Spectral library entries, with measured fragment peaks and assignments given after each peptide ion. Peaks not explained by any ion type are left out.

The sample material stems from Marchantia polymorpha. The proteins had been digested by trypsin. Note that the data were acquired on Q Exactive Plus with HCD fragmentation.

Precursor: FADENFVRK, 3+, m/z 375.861
  ion 102.055: 36 (Imm-E)
  ion 120.081: 999 (Imm-F)
  ion 129.102: 98 (y1-H2O)
  ion 130.087: 78 (y1-NH3)
  ion 147.113: 127 (y1)
  ion 159.076: 24 (internal AD-CO)
  ion 187.071: 53 (internal AD)
  ion 191.118: 60 (a2)
  ion 217.082: 39 (internal DE-CO)
  ion 245.077: 27 (internal DE)
  ion 303.214: 30 (y2)
  ion 332.202: 18 (y5²⁺)
  ion 387.716: 38 (y6-H2O²⁺)
  ion 396.722: 31 (y6²⁺)
  ion 402.281: 49 (y3)
  ion 454.232: 44 (y7²⁺)
  ion 489.755: 50 (y8²⁺)
  ion 549.351: 60 (y4)
  ion 646.363: 22 (y5-NH3)
  ion 663.389: 61 (y5)
  ion 792.432: 25 (y6)
Estimated probability: 99%